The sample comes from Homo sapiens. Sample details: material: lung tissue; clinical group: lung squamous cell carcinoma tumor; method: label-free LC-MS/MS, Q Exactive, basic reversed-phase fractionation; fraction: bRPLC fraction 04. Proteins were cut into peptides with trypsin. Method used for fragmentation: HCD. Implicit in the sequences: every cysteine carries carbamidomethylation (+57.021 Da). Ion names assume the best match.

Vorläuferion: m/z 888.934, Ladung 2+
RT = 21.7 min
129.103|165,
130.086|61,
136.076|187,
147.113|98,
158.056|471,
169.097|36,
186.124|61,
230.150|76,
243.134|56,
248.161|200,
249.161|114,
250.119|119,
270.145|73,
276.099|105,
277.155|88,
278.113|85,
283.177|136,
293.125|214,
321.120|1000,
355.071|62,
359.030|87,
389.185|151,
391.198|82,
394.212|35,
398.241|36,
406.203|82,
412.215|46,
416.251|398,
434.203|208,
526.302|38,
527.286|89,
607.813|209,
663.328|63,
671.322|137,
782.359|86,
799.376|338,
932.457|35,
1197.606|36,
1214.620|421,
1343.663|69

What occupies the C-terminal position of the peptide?
Residue: lysine (K).

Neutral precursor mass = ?
The calculation (m/z − 1.00728) × 2 returns 1775.853 Da.

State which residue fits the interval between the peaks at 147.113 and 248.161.
The match is threonine (T): gap 101.048, residue mass 101.048.

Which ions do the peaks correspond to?
y1-H2O = 129.10, y1-NH3 = 130.09, imm Y = 136.08, y1 = 147.11, b1 = 158.06, int PA = 169.10, int GK = 186.12, y2-H2O = 230.15, int LE = 243.13, y2 = 248.16, int YL-CO = 249.16, int PAT = 270.15, int YL = 277.16, int PGK = 283.18, a2 = 293.13, b2 = 321.12, y4-H2O = 398.24, y4 = 416.25, b3 = 434.20, y5-H2O = 526.30, y5-NH3 = 527.29, y11 2+ = 607.81, y12-H2O 2+ = 663.33, int PGKECV = 671.32, y8 = 932.46, y11 = 1214.62, y12 = 1343.66

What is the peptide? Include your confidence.
(+43.01)-NYLEPGKECVQPATK
Posterior probability: 99%

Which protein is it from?
Sarcoplasmic/endoplasmic reticulum calcium ATPase 2 (ATP2A2, P16615), residues 989 to 1003.

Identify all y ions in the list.
y1, y2, y4, y8, y11 and y12.

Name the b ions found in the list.
b1, b2 and b3.

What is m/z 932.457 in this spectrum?
The signal at m/z 932.457 corresponds to y8, namely the last 8 residues (ECVQPATK), charge 1+.